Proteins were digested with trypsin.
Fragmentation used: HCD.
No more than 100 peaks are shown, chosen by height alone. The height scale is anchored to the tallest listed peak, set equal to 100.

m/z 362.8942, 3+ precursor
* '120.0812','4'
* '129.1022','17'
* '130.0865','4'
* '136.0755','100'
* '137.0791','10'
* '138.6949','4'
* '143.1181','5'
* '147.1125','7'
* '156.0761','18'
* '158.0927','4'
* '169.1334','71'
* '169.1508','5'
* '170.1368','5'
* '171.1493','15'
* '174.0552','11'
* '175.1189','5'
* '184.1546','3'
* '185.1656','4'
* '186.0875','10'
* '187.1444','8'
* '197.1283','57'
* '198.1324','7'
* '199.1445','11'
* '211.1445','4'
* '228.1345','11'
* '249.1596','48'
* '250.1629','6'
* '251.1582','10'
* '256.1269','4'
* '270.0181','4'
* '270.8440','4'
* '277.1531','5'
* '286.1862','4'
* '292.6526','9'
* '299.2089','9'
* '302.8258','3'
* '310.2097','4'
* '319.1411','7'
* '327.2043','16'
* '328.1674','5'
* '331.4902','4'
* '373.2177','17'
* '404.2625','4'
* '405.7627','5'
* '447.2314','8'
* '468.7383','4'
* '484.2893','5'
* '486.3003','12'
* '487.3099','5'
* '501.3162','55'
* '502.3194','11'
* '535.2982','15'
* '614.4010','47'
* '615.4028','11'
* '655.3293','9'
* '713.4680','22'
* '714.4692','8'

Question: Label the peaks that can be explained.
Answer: 147.1125 [y1], 404.2625 [y3], 501.3162 [y4], 251.1582 [y4++], 614.4010 [y5], 713.4680 [y6], 405.7627 [y7++], 270.8440 [y7+++], 277.1531 [b2], 129.1022 [y1-H2O], 130.0865 [y1-NH3], 286.1862 [y2-NH3], 484.2893 [y4-NH3], 249.1596 [a2], 169.1334 [PV-CO internal], 197.1283 [PV internal], 211.1445 [IP internal], 310.2097 [IPV internal], 136.0755 [immonium Y], 137.0791 [immonium Y isotope], 170.1368 [PV-CO internal isotope], 198.1324 [PV internal isotope], 250.1629 [a2 isotope], 502.3194 [y4 isotope], 615.4028 [y5 isotope], 714.4692 [y6 isotope]

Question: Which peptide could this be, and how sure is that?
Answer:
* YIPVLPTRK - confident, 99%